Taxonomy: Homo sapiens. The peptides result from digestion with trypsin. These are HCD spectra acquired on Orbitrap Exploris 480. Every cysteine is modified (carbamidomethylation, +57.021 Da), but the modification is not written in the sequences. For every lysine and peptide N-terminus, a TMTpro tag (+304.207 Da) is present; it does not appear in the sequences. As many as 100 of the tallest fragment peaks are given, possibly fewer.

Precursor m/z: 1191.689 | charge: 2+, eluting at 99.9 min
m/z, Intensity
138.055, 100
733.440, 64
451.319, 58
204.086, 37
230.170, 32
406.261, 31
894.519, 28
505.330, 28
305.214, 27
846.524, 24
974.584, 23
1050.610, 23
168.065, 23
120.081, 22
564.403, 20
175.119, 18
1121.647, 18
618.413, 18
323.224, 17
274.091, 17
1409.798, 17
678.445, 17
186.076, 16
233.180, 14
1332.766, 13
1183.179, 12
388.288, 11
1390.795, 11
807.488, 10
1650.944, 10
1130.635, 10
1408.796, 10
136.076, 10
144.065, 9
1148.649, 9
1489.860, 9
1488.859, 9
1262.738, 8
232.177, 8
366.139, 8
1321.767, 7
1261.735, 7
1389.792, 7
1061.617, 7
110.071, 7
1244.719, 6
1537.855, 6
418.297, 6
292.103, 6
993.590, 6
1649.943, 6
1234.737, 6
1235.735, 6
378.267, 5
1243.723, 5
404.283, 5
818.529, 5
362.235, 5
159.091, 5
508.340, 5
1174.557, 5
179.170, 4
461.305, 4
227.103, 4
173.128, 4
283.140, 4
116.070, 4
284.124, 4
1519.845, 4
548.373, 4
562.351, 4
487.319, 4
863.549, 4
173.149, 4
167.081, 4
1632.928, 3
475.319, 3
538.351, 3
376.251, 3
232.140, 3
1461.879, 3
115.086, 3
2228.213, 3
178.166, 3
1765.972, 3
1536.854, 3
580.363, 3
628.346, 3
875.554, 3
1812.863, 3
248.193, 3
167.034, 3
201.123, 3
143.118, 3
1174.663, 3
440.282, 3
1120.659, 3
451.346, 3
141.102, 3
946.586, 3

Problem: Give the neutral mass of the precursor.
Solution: The neutral mass is 2381.363 Da, from (m/z − 1.00728) × 2.

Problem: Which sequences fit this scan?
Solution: {"TVLDLQSSLAGVSENLK": 0.99}

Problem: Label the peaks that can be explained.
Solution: 173.128: SL-CO internal; 201.123: SL internal; 305.214: tag ion; 378.267: a1; 406.261: b1; 451.319: y1; 487.319: b2-H2O; 505.330: b2; 564.403: y2; 618.413: b3; 678.445: y3; 733.440: b4; 807.488: y4; 818.529: a5; 846.524: b5; 894.519: y5; 946.586: a6; 974.584: b6; 993.590: y6; 1050.610: y7; 1061.617: b7; 1120.659: a8; 1121.647: y8; 1130.635: b8-H2O; 1148.649: b8; 1183.179: precursor-NH3++; 1234.737: y9; 1235.735: y9 13C; 1243.723: b9-H2O; 1244.719: b9-H2O 13C; 1261.735: b9; 1262.738: b9 13C; 1321.767: y10; 1332.766: b10; 1389.792: b11; 1390.795: y11-H2O; 1408.796: y11; 1488.859: b12; 1489.860: b12 13C; 1536.854: y12; 1649.943: y13; 1650.944: y13 13C

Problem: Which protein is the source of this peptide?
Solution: EMILIN-2 (EMILIN2, Q9BXX0), residues 197 to 213.

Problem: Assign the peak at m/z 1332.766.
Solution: m/z 1332.766: b10, the first 10 residues (TVLDLQSSLA), charge 1+.

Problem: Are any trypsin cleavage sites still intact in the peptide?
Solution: None were missed.